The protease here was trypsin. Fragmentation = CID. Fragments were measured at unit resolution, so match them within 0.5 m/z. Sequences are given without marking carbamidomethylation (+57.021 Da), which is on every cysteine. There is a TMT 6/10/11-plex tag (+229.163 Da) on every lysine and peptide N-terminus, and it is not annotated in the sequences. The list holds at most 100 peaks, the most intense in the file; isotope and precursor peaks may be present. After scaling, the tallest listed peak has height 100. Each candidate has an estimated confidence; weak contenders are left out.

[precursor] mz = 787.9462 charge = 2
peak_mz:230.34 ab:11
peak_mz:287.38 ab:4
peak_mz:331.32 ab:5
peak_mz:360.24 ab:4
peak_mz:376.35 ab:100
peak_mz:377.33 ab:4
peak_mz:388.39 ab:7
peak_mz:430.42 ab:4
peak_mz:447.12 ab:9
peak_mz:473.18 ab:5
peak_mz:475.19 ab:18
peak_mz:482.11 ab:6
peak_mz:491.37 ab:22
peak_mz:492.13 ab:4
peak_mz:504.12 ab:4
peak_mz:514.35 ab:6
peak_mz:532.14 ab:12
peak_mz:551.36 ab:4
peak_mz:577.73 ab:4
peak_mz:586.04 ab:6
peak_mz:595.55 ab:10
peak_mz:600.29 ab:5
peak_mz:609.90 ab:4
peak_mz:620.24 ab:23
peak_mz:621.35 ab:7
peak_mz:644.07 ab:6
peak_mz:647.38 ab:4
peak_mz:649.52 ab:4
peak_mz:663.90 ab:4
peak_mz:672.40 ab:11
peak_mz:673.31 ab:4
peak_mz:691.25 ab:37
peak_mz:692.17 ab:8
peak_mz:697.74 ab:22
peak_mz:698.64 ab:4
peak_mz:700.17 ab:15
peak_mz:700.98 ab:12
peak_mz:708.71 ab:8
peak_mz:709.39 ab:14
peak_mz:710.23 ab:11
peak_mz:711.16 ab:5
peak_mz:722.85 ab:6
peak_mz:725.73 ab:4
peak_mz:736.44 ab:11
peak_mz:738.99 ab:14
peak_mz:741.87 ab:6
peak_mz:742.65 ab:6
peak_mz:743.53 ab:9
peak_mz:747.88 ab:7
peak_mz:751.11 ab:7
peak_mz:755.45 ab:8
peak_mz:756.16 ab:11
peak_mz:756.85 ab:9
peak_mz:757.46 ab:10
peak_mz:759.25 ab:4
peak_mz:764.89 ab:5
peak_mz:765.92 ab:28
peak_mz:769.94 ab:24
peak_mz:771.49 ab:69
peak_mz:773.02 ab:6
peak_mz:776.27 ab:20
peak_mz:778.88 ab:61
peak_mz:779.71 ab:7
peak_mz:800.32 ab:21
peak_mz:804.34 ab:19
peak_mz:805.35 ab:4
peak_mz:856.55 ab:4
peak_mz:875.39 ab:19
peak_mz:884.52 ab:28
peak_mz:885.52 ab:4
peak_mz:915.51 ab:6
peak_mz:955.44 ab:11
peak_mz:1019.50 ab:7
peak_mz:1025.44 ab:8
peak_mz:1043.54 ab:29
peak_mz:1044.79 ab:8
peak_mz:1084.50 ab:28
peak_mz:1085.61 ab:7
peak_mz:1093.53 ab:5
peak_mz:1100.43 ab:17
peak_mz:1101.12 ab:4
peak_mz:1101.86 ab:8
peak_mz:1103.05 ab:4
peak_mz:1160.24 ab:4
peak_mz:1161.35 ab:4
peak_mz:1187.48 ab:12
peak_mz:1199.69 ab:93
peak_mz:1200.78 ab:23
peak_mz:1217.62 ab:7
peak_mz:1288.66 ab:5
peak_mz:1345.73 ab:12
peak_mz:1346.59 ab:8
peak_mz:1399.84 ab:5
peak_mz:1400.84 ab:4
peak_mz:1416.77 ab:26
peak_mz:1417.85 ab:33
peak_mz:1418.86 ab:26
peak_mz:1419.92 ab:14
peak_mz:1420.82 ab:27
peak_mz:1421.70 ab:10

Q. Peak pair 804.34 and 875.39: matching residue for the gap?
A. The observed gap, 71.05, agrees with the residue mass of alanine (A), 71.04.

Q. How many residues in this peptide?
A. The peptide is 12 residues long.

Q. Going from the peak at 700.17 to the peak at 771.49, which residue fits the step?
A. Subtraction gives 71.32, which matches the residue mass of alanine (A) (71.04).

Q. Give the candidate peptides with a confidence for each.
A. GTSGPAALAEDK - very high, 99%

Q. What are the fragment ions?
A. 376.35 is y1 +K | 491.37 is y2 +D | 620.24 is y3 +E | 691.25 is y4 +A | 804.34 is y5 +L | 875.39 is y6 +A | 1043.54 is y8 +PA | 1100.43 is y9 +G | 1187.48 is y10 +S | 1288.66 is y11 +T | 475.19 is b3 +GTS | 532.14 is b4 +G | 700.17 is b6 +PA | 771.49 is b7 +A | 884.52 is b8 +L | 955.44 is b9 +A | 1084.50 is b10 +E | 1199.69 is b11 +D | 473.18 is y2-H2O | 1025.44 is y8-H2O | 514.35 is b4-H2O | 360.24 is a2 | 447.12 is a3 | 504.12 is a4 | 778.88 is prec-H2O²⁺ | 377.33 is y1 isotope | 621.35 is y3 isotope | 692.17 is y4 isotope | 805.35 is y5 isotope | 885.52 is b8 isotope | 1085.61 is b10 isotope | 1200.78 is b11 isotope

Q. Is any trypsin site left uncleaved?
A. Missed cleavages: none.

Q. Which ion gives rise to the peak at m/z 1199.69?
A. mz=1199.69; ion=b11; description=the first 11 residues (GTSGPAALAED), charge 1+

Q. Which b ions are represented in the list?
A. b3, b4, b6, b7, b8, b9, b10 and b11.

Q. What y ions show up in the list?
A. y1, y2, y3, y4, y5, y6, y8, y9, y10 and y11.